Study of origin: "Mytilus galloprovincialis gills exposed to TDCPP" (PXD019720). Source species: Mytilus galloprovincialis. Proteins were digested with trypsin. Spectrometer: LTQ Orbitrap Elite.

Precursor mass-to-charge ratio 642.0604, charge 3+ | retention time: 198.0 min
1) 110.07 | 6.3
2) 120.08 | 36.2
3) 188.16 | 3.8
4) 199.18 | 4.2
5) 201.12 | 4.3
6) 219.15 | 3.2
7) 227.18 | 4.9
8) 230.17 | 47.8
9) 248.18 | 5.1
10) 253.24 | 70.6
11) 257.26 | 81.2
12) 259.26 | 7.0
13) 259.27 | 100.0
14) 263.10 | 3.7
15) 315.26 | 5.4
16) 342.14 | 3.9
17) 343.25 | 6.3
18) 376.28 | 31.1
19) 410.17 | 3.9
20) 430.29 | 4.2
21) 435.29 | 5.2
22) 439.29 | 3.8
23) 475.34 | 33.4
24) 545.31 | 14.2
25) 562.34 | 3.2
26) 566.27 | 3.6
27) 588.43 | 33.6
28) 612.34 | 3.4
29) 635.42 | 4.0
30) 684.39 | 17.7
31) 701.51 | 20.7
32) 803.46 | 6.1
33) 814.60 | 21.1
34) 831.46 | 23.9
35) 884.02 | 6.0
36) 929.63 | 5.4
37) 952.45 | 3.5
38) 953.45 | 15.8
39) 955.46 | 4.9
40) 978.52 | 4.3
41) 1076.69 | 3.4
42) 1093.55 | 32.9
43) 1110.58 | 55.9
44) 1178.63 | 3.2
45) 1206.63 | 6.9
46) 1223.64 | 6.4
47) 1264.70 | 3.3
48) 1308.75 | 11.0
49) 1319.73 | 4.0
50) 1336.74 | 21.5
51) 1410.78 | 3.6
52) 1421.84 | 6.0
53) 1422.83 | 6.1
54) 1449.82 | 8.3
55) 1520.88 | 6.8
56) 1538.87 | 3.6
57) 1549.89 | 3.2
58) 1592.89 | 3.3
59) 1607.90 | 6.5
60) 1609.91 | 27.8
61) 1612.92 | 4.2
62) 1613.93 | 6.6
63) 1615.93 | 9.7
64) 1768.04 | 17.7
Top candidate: (+229.16)-LSDRFFDILLVK(+229.16)
Conf.: 99%
Modified residues: a TMT 6/10/11-plex tag on the N-terminus and a TMT 6/10/11-plex tag on K12 | Backbone bonds with an ion: 10 of 11 | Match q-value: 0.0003 | Protein match: EF-hand domain-containing protein (MGAL_10B069027, A0A8B6C1I8) | Residues: 104-115 | Taxon: Mytilus galloprovincialis | Precursor neutral mass: 1923.159 Da | Order taken from the database: R4-F5
Explained peaks:
120.08 → imm(F)
199.18 → internal IL-28
227.18 → internal IL
230.17 → whole tag
263.10 → internal FD
315.26 → a1
343.25 → b1
376.28 → y1
410.17 → internal FFD
430.29 → b2
475.34 → y2
545.31 → b3
566.27 → internal DRFF
588.43 → y3
612.34 → b8^2+
684.39 → b4-17
701.51 → y4
814.60 → y5
831.46 → b5-17
929.63 → y6
978.52 → b6-17
1076.69 → y7
1093.55 → b7-17
1110.58 → b7
1206.63 → b8-17
1308.75 → a9
1319.73 → b9-17
1336.74 → b9
1421.84 → a10
1449.82 → b10